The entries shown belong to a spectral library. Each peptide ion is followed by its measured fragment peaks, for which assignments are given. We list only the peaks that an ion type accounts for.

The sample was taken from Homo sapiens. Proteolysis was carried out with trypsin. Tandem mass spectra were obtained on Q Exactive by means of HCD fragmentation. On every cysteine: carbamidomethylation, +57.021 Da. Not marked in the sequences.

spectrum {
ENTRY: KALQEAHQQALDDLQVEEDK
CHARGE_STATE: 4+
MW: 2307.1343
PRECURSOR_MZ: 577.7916
  101.071:19 = Imm-Q
  102.055:5 = Imm-E
  129.102:34 = y1-H2O
  130.086:6 = y1-NH3
  147.113:13 = y1
  183.113:9 = b2-NH3
  200.139:6 = b2
  201.123:8 = internal LD-CO
  229.118:10 = internal LD
  262.140:26 = y2
  344.145:4 = internal LDD
  365.174:9 = y6-H2O(2+)
  373.171:16 = y3-H2O
  391.181:13 = y3
  453.743:9 = b8(2+)
  502.213:16 = y4-H2O
  509.259:5 = b9-NH3(2+)
  517.772:36 = b9(2+)
  520.224:31 = y4
  544.778:9 = b10-NH3(2+)
  553.290:54 = b10(2+)
  573.531:7 = parent-NH3(4+)
  609.832:18 = b11(2+)
  619.292:55 = y5
  667.345:21 = b12(2+)
  716.347:16 = b13-NH3(2+)
  724.858:100 = b13(2+)
  729.340:8 = y6-H2O
  730.324:35 = y6-NH3
  747.350:19 = y6
  778.420:13 = b7
  906.478:10 = b8
  1034.538:4 = b9
}
Confidence: very high

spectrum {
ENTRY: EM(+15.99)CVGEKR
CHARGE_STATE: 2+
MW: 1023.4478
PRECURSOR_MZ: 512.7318
  133.043:20 = Imm-C(cam)
  175.119:42 = y1
  213.087:8 = b2-CH4SO
  259.074:35 = b2-H2O
  277.085:14 = b2
  303.214:43 = y2
  366.178:3 = y6-NH3(2+)
  374.692:17 = y6(2+)
  416.211:4 = y7-CH4SO(2+)
  419.104:23 = b3-H2O
  432.258:5 = y3
  448.210:12 = y7(2+)
  480.730:22 = parent-CH4SO(2+)
  489.277:100 = y4
  503.724:43 = parent-H2O(2+)
  588.344:52 = y5
  731.353:5 = y6-NH3
  748.376:83 = y6
}
Confidence: very high

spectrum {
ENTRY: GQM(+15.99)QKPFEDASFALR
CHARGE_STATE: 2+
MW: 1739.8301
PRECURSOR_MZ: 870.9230
  120.081:3 = Imm-F
  175.119:7 = y1
  186.087:9 = b2
  257.162:3 = internal QK
  269.125:3 = b3-CH4SO
  276.101:12 = internal QM(+15.99)
  316.097:2 = b3-NH3
  333.122:7 = b3
  359.241:1 = y3
  397.184:1 = b4-CH4SO
  404.195:6 = internal M(+15.99)QK
  444.155:3 = b4-NH3
  461.181:4 = b4
  525.277:2 = b5-CH4SO
  589.280:1 = b5
  640.837:4 = y11(2+)
  664.376:11 = y6
  746.384:2 = y13-CH4SO(2+)
  778.382:4 = y13(2+)
  779.403:5 = y7
  838.921:24 = parent-CH4SO(2+)
  862.411:3 = parent-NH3(2+)
  908.446:3 = y8
  1055.512:3 = y9
  1135.549:1 = y10-NH3
  1152.566:100 = y10
  1280.663:9 = y11
  1408.722:4 = y12
}
Confidence: very high